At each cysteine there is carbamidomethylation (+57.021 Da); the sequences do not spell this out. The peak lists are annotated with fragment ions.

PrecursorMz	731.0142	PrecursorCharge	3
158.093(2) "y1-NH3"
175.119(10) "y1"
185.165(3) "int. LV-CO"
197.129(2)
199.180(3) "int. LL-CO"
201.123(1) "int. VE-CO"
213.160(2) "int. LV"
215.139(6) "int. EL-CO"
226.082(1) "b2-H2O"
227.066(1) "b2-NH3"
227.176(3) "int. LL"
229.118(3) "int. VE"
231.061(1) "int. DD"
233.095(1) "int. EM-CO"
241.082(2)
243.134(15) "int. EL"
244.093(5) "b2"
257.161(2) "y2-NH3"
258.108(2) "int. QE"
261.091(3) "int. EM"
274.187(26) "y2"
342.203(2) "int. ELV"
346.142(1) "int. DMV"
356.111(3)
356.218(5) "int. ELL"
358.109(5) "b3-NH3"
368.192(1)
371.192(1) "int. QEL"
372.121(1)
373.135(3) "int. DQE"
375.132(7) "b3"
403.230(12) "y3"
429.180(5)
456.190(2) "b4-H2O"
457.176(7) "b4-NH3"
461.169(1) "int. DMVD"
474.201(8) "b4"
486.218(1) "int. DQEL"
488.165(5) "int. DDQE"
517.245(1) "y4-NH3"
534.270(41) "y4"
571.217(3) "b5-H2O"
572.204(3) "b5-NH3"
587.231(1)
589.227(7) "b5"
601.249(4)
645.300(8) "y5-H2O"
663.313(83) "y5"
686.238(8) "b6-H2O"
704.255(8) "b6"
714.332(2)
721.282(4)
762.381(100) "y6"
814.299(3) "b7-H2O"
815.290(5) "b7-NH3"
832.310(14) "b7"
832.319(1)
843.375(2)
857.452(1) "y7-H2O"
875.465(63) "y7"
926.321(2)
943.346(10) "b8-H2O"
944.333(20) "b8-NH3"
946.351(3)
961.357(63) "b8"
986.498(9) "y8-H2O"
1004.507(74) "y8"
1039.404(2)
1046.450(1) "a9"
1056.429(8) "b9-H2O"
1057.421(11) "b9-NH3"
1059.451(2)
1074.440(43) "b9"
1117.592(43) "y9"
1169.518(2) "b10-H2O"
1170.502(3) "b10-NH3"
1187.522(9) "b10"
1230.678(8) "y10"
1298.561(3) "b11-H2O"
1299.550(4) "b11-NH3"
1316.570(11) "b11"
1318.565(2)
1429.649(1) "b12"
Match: QDMVDDQELLELVEMEVR
Chance of being right: 99%
Lower-ranked matches: none
Modified residues: none | Chemical formula: C91H151N23O35S2 | Calculated monoisotopic mass: 2190.0184 Da | Precursor error: +1.1 ppm | Matched intensity: 96% | Bond coverage: 16 of 17 | Protein: Elongation factor Tu (tuf, P56003) | Protein's organism: Helicobacter pylori | Observed mass: 2190.021 Da | Residues the ladder does not order: Q1-D2

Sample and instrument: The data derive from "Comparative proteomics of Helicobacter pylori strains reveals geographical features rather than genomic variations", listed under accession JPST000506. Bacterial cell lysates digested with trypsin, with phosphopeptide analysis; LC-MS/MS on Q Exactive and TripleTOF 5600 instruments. Experimental condition: organism: Helicobacter pylori. The protease here was trypsin.